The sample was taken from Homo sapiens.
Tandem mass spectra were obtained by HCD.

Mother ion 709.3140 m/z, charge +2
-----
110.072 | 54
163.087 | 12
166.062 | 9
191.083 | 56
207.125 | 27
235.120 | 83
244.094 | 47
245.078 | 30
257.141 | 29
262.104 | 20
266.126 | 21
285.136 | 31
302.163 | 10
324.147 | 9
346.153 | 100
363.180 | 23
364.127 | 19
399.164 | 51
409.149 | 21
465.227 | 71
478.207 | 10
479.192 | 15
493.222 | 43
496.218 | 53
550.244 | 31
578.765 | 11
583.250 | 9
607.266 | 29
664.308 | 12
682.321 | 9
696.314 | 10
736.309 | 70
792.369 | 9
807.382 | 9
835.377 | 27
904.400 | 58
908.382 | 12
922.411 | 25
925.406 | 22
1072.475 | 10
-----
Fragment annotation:
H immonium	110.072
b2-H2O	191.083
internal PH-CO	207.125
internal PH	235.120
y2-H2O	244.094
y2-NH3	245.078
internal HF-CO	257.141
y2	262.104
internal HQ	266.126
internal HF	285.136
b3	346.153
internal PHQ	363.180
y3	399.164
a4	465.227
y4-H2O	478.207
y4-NH3	479.192
b4	493.222
y4	496.218
b5	550.244
b11++	578.765
y5	583.250
b6	607.266
y6-H2O	664.308
y6	682.321
b7	736.309
a8	807.382
b8	835.377
b9-H2O	904.400
y9-NH3	908.382
b9	922.411
y9	925.406
y10	1072.475
Possible peptides:
#1 (-17.03)-QPHFGGEVSPHQD [0.99]
Mods: cyclisation to pyroglutamate on the N-terminus
Formula: C62H84N18O21
Mass error: +5.4 ppm
Matched intensity: 92%
Protein: Phytanoyl-CoA dioxygenase domain-containing protein 1 (PHYHD1, Q5SRE7)
Residues: 146-158
Species: Homo sapiens
Neutral mass: 1416.613 Da
Order not fixed by the main ion series: Q1-H3, Q12-D13